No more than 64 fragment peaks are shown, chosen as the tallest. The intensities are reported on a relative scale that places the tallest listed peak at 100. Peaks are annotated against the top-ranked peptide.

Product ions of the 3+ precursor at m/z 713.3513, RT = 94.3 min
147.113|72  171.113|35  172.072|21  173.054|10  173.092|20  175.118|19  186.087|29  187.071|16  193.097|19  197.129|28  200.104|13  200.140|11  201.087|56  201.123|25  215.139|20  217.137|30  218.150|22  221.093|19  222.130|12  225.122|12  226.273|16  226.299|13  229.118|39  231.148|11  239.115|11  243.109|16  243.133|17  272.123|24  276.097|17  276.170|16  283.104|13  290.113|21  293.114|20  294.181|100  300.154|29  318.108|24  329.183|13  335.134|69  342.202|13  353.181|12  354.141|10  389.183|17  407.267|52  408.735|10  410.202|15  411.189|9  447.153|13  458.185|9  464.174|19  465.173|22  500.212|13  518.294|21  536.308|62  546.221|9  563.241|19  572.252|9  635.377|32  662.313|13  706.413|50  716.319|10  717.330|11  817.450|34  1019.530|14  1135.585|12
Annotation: y1 at 147.113, y2 at 294.181, y3 at 407.267, y4 at 536.308, y5 at 635.377, y6 at 706.413, b2 at 172.072, b3 at 335.134, b4 at 464.174, b5 at 563.241, b6 at 662.313, y2-H2O at 276.170, y4-H2O at 518.294, y7-NH3 at 817.450, y7-H2O 2+ at 408.735, b3-NH3 at 318.108, b4-NH3 at 447.153, b5-NH3 at 546.221, b7-NH3 at 716.319, int. VA at 171.113, int. DG at 173.054, int. AE-CO at 173.092, int. GQ at 186.087, int. AD at 187.071, int. GY-CO at 193.097, int. QA at 200.104, int. AE at 201.087, int. EV-CO at 201.123, int. EL-CO at 215.139, int. GY at 221.093, int. EL-H2O at 225.122, int. EV at 229.118, int. EL at 243.133, int. AEA at 272.123, int. YE at 293.114, int. VAE at 300.154, int. VEL at 342.202
Shortlist:
* NGYEVVAEAADGQQAVELFK [very high, 99%]
PTMs: none | Elemental formula: C94H144N24O33 | Calculated monoisotopic mass: 2137.0328 Da | Precursor error: -0.3 ppm | Intensity explained: 72% | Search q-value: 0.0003 | Organism: Priestia megaterium | Residues the ladder does not order: N1-G2, A7-Q14

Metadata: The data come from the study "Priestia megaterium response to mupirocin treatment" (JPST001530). Sample: Priestia megaterium NBRC 15308 = ATCC 14581. Conditions of this sample: strain: NBRC 15308 (ATCC 14581). Protease for the digest: trypsin. Instrument for these spectra: Q Exactive.